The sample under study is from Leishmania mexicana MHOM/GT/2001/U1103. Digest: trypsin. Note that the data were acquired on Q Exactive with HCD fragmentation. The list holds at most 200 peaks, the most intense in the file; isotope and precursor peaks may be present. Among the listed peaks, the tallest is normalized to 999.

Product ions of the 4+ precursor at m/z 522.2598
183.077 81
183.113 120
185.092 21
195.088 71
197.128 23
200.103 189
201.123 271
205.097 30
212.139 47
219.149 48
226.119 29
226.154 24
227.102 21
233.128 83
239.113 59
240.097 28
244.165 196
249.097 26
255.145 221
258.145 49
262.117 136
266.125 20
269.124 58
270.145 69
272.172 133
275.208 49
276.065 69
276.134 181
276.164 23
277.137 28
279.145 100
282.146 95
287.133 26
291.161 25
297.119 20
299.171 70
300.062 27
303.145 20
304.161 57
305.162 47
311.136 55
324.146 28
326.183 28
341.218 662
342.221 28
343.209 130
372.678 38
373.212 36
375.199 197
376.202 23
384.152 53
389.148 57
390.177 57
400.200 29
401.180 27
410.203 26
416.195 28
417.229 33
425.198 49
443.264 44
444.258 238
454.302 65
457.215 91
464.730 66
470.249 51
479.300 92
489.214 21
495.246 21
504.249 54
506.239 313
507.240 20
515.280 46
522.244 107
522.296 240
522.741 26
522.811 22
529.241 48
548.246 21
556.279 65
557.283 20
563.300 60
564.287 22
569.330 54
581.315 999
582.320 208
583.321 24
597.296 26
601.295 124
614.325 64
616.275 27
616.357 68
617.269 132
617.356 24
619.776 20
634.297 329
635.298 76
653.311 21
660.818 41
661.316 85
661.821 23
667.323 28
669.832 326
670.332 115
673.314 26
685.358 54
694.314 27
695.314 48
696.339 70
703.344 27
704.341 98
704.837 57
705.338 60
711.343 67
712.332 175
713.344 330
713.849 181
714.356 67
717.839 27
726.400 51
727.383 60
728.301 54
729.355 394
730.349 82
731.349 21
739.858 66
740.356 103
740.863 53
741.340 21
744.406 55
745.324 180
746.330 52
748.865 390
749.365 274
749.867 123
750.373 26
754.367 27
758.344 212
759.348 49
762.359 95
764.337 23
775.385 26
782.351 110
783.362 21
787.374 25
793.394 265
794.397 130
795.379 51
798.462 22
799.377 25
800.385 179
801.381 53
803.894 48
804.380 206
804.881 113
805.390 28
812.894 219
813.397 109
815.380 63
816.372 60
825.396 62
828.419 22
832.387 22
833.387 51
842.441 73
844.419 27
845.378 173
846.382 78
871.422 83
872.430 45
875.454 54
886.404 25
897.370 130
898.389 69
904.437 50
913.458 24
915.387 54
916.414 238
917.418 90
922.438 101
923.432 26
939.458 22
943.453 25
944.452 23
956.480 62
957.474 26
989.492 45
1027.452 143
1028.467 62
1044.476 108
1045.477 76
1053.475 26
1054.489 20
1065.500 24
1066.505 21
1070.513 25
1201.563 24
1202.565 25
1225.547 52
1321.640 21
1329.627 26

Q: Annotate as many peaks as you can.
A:
| m/z | ion |
|---|---|
| 183.113 | b2-18 |
| 201.123 | b2 |
| 255.145 | y2-17 |
| 258.145 | b3 |
| 262.117 | int GGF |
| 269.124 | int QAS-18 |
| 270.145 | int TAP |
| 272.172 | y2 |
| 287.133 | int QAS |
| 291.161 | y5^2 |
| 326.183 | y3-17 |
| 343.209 | y3 |
| 390.177 | int GGFQ |
| 444.258 | y4 |
| 563.300 | y5-18 |
| 564.287 | y5-17 |
| 581.315 | y5 |
| 582.320 | y5 isotope |
| 583.321 | y5 2nd isotope |
| 661.316 | y11-17^2 |
| 661.821 | y11-17^2 isotope |
| 669.832 | y11^2 |
| 670.332 | y11^2 isotope |
| 696.339 | y6 |
| 704.341 | y12-18^2 |
| 704.837 | y12-18^2 isotope |
| 705.338 | y12-18^2 2nd isotope |
| 713.344 | y12^2 |
| 713.849 | y12^2 isotope |
| 714.356 | y12^2 2nd isotope |
| 730.349 | b8-18 |
| 731.349 | b8-18 isotope |
| 739.858 | y13-18^2 |
| 740.356 | y13-17^2 |
| 740.863 | y13-17^2 isotope |
| 748.865 | y13^2 |
| 749.365 | y13^2 isotope |
| 749.867 | y13^2 2nd isotope |
| 750.373 | y13^2 3rd isotope |
| 758.344 | int PYREPD |
| 759.348 | int PYREPD isotope |
| 775.385 | y7-18 |
| 793.394 | y7 |
| 794.397 | y7 isotope |
| 803.894 | y14-18^2 |
| 804.380 | y14-17^2 |
| 804.881 | y14-17^2 isotope |
| 805.390 | y14-17^2 2nd isotope |
| 812.894 | y14^2 |
| 813.397 | y14^2 isotope |
| 922.438 | y8 |
| 943.453 | y17^2 |
| 1321.640 | y11-17 |

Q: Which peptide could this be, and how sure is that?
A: {"TVGGFQASPYREPDHTAPR": "almost certain"}

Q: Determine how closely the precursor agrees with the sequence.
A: +3.5 ppm, based on a calculated m/z of 522.2580.

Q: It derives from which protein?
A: Uncharacterized protein (LMXM_08_29_0980, E9ALX4), residues 285 to 303.